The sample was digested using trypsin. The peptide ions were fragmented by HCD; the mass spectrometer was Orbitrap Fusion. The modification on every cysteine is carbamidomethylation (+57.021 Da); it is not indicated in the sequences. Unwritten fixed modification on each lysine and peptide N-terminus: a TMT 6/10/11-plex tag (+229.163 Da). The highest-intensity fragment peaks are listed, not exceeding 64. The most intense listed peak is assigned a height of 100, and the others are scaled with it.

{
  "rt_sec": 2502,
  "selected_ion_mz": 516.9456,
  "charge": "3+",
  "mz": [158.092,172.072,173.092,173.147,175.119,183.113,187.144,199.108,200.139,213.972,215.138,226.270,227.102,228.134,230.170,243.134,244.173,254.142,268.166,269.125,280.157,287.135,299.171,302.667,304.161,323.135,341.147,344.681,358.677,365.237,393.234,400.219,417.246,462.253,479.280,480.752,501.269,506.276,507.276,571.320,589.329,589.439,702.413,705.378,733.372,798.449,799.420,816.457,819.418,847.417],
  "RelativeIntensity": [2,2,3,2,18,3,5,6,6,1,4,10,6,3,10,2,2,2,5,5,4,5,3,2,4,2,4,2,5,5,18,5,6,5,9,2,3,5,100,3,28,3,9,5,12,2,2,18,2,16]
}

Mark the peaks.
175.119 = y1, 304.161 = y2, 417.246 = y3, 589.329 = y5, 702.413 = y6, 816.457 = y7, 393.234 = b1, 507.276 = b2, 733.372 = b4, 847.417 = b5, 158.092 = y1-NH3, 287.135 = y2-NH3, 400.219 = y3-NH3, 501.269 = y4-NH3, 571.320 = y5-H2O, 798.449 = y7-H2O, 365.237 = a1, 479.280 = a2, 705.378 = a4, 819.418 = a5, 173.092 = internal AT, 187.144 = internal TL-CO, 199.108 = internal PE-CO, 200.139 = internal NL-CO, 215.138 = internal TL, 227.102 = internal PE, 228.134 = internal NL, 243.134 = internal LE, 299.171 = internal NLA, 323.135 = internal NPE-H2O, 341.147 = internal NPE, 230.170 = whole tag

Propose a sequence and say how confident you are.
YNPENLATLER - 0.99

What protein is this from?
Eukaryotic translation initiation factor 3 subunit K (EIF3K, Q9UBQ5), residues 21 to 31.

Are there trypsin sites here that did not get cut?
None present.